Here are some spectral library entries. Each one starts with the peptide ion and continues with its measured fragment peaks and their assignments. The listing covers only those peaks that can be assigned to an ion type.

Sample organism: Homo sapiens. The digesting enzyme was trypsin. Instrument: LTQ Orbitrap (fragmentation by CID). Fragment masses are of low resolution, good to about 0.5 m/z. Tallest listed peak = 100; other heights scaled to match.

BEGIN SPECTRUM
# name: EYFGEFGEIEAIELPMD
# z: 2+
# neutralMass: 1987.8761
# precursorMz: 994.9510
# m/e,height,assignment
1385.4,100,b12
1627.5,74,b14
1514.3,31,b13
604.0,22,y5
1072.3,16,b9
362.1,16,y3
1628.5,11,b14 iso1
917.3,11,y8
1724.7,9,b15
475.3,7,y4
1216.6,6,y11
1363.6,5,y12
END SPECTRUM
Assignment confidence: very high